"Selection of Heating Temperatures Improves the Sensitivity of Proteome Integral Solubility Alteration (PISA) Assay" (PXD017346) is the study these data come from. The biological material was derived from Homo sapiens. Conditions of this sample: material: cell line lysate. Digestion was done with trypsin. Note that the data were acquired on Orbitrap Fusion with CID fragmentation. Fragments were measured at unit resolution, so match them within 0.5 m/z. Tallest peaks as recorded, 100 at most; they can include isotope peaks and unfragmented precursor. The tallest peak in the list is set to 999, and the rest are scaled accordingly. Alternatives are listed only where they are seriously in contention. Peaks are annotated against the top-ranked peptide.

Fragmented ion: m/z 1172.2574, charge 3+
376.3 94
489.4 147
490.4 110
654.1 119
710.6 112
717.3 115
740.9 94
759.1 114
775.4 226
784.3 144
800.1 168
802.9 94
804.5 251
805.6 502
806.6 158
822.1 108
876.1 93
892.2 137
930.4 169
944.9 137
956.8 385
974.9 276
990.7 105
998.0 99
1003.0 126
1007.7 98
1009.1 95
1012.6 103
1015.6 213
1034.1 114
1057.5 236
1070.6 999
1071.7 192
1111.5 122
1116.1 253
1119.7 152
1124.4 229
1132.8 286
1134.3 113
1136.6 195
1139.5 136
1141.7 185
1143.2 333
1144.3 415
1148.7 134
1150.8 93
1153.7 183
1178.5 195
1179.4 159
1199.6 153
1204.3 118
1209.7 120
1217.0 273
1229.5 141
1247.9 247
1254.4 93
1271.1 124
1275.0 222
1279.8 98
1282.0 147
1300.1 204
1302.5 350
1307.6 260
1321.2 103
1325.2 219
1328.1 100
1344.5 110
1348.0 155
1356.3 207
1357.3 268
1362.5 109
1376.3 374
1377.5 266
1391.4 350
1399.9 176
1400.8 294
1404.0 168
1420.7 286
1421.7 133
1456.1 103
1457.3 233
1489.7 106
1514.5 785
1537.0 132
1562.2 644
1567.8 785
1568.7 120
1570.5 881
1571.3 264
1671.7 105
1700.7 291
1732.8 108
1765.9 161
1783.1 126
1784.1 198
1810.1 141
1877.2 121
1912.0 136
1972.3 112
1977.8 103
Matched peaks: 376.3 y1, 489.4 y2, 804.5 y5, 805.6 b5, 806.6 b5 13C, 892.2 b13^2, 956.8 b14^2, 974.9 y15^2, 1015.6 b7, 1132.8 y8, 1178.5 b8, 1179.4 b8 13C, 1247.9 y9, 1307.6 b9, 1391.4 y22^2, 1399.9 b22^2, 1420.7 b10, 1421.7 b10 13C, 1456.1 y23^2, 1457.3 b23^2, 1489.7 y11, 1562.2 y25^2, 1567.8 b11, 1568.7 b11 13C, 1570.5 b25^2, 1732.8 y13, 1783.1 b13, 1912.0 b14
Match: (+229.16)-YPDEAPLYEIFSQENLEDNDVSDILK(+229.16)
Match probability: 99%
Mods: a TMT 6/10/11-plex tag on the N-terminus and a TMT 6/10/11-plex tag on K26
Mass error: +1.7 ppm
Intensity explained: 36%
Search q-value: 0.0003
Species: Homo sapiens